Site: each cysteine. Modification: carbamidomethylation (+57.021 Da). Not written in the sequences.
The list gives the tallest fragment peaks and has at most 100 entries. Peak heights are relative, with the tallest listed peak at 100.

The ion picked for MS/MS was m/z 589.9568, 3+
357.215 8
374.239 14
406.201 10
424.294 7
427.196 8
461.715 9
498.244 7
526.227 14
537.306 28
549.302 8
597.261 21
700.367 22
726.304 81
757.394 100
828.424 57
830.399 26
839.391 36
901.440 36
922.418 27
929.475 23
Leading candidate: TESHAAELTAGYYNLK (confidence 0.99)
Theoretical neutral mass: 1766.8475 Da | Cleavages seen: 9 of 15 | Neutral mass: 1766.849 Da
Peaks accounted for:
m/z 374.24: y3
m/z 537.31: y4
m/z 700.37: y5
m/z 757.39: y6
m/z 828.42: y7
m/z 929.48: y8
m/z 526.23: b5
m/z 597.26: b6
m/z 726.30: b7
m/z 839.39: b8
m/z 357.22: y3-NH3
m/z 406.20: y7-NH3 2+
m/z 922.42: b9-H2O
m/z 461.72: b9-H2O 2+

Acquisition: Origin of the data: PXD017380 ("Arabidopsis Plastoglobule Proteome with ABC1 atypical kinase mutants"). Origin (species): Arabidopsis thaliana. Sample conditions: strain: Col-0; time: 2.5 weeks growth; medium: soil, 16 hour photoperiod. Digestion of the proteins employed trypsin. The experiment used Q Exactive as its mass spectrometer.